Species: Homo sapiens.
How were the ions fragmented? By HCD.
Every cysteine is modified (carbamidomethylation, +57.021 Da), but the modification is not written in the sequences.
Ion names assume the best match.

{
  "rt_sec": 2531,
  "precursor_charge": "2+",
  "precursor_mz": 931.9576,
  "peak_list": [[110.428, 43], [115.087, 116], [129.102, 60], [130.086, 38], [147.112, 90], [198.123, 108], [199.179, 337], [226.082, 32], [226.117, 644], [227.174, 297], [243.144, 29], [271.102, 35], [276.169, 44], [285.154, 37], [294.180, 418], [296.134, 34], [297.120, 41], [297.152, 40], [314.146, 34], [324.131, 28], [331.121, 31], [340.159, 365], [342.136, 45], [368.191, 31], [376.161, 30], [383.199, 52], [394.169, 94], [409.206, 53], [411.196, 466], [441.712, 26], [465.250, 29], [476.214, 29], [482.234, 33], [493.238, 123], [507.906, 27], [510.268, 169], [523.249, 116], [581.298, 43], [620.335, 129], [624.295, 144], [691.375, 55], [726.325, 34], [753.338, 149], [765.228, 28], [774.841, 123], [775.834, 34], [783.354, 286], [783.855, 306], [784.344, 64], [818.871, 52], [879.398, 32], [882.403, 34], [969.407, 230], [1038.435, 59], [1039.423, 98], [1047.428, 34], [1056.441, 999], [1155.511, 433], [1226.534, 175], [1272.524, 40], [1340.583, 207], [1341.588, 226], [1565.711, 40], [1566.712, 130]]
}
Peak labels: 129.102: y1-H2O, 130.086: y1-NH3, 147.112: y1, 198.123: PQ-CO internal, 199.179: a2, 226.117: PQ internal, 227.174: b2, 276.169: y2-H2O, 285.154: NAV internal, 294.180: y2, 297.152: APQ internal, 314.146: QNA internal, 331.121: TND internal, 340.159: PQN internal, 409.206: y3, 411.196: APQN internal, 510.268: PQNAV internal, 523.249: y4, 620.335: b6-NH3, 624.295: y5, 691.375: b7-NH3, 753.338: y6, 774.841: y14-NH3(2+), 783.354: y14(2+), 783.855: y14(2+)+i, 818.871: y15(2+), 969.407: y8, 1038.435: y9-H2O, 1039.423: y9-NH3, 1056.441: y9, 1155.511: y10, 1340.583: y12, 1341.588: y12+i, 1565.711: y14
Candidate sequences:
  LLAPQNAVSSEETNDFK	0.99
Formula: C80H127N21O30; Precursor error: -2.7 ppm; Cleavages seen: 12 of 16; Protein's organism: Homo sapiens; Measured neutral mass: 1861.901 Da